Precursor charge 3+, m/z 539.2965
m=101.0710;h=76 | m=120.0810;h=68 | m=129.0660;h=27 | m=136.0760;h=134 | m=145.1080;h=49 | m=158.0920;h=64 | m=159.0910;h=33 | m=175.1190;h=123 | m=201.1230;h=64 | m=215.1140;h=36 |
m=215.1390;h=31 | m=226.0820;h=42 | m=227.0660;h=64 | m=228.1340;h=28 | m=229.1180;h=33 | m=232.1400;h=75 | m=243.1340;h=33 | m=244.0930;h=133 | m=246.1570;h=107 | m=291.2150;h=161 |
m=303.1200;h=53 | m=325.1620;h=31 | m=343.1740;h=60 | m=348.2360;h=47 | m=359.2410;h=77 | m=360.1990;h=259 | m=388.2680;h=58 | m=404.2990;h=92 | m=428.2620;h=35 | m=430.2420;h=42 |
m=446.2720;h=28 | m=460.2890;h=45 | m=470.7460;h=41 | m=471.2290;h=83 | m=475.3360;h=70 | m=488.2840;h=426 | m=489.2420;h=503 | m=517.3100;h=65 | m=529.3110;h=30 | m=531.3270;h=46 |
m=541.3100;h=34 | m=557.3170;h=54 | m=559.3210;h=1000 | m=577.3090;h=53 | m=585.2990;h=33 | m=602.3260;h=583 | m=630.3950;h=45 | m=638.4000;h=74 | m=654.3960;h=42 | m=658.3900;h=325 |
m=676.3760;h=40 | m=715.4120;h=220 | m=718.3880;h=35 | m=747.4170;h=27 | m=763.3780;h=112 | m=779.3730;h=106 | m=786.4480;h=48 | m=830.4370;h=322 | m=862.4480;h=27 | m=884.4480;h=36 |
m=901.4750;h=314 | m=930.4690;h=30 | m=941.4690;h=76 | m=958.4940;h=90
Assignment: [+144.1021]-TLEAVQDLLEQGR (prob. 0.99)
Modifications: an iTRAQ 4-plex tag on the N-terminus
Elemental formula: C66[13C]3H118N19[15N]O24
Calculated monoisotopic mass: 1614.8699 Da
Precursor error: -1.4 ppm
Cleavages seen: 12 of 12
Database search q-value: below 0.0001
From protein: Fatty acid synthase (Fasn, P19096)
Taxon: Mus musculus
Neutral mass: 1614.868 Da
Order taken from the database: none
Peak identities:
- 101.0710: imm(Q)
- 145.1080: tag ion
- 158.0920: y1-NH3
- 175.1190: y1
- 201.1230: int DL-CO
- 215.1140: y2-NH3
- 215.1390: int LE-CO
- 228.1340: int VQ
- 229.1180: int DL
- 232.1400: y2
- 243.1340: int LE
- 244.0930: int QD
- 246.1570: b1
- 343.1740: y3-NH3
- 359.2410: b2
- 360.1990: y3
- 460.2890: a3
- 470.7460: y8-H2O(2+)
- 471.2290: y4-H2O
- 488.2840: b3
- 489.2420: y4
- 531.3270: a4
- 541.3100: b4-H2O
- 559.3210: b4
- 585.2990: y5-NH3
- 602.3260: y5
- 630.3950: a5
- 658.3900: b5
- 715.4120: y6
- 786.4480: b6
- 830.4370: y7
- 884.4480: b7-NH3
- 901.4750: b7
- 941.4690: y8-NH3
- 958.4940: y8

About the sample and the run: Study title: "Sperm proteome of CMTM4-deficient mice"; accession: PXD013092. Derived from Mus musculus. Proteins were digested with trypsin. Data were collected on Q Exactive.